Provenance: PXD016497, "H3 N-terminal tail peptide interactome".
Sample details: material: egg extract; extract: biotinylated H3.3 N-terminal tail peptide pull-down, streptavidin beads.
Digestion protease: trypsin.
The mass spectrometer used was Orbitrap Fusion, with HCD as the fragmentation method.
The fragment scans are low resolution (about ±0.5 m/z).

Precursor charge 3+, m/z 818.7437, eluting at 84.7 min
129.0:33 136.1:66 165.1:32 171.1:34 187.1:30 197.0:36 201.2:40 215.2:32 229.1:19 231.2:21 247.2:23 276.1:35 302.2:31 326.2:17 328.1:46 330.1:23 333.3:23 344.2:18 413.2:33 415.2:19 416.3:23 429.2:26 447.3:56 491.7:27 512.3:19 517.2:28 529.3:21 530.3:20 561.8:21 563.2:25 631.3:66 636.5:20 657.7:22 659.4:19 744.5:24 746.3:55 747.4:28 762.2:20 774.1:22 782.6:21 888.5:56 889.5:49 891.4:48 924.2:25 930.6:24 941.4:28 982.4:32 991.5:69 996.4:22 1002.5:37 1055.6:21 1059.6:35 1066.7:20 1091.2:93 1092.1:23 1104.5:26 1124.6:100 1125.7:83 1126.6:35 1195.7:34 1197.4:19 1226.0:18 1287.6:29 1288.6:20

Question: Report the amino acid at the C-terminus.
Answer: K, lysine.

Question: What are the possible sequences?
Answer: LTEAFVTEYLNNGNAADAINSVK
Estimated confidence: confident

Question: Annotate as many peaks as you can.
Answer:
* 333.3 = y3
* 447.3 = y4
* 631.3 = y6
* 746.3 = y7
* 888.5 = y9
* 1002.5 = y10
* 1059.6 = y11
* 1287.6 = y13
* 782.6 = y15++
* 215.2 = b2
* 344.2 = b3
* 415.2 = b4
* 762.2 = b7
* 891.4 = b8
* 129.0 = y1-H2O
* 229.1 = y2-NH3
* 429.2 = y4-H2O
* 326.2 = b3-H2O
* 744.5 = b7-H2O
* 187.1 = a2
* 136.1 = immonium Y
* 747.4 = y7 iso1
* 1288.6 = y13 iso1